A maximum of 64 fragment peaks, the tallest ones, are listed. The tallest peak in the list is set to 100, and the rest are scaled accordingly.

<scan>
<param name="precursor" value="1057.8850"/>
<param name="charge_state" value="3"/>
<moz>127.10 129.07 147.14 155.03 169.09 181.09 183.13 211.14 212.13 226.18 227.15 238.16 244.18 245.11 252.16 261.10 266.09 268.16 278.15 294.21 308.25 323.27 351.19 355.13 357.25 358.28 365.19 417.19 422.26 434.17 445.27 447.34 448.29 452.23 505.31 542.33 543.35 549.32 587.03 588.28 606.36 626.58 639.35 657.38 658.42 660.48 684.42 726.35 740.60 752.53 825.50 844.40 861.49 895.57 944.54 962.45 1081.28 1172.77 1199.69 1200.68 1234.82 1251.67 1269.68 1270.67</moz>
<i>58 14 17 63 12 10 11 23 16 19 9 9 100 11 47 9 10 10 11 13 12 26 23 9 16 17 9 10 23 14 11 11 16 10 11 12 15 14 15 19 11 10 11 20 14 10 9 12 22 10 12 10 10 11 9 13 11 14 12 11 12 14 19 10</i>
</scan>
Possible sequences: no reliable match

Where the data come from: This sample is of Mus musculus origin. Which instrument? Orbitrap Fusion Lumos. Fragments were measured at unit resolution, so match them within 0.5 m/z.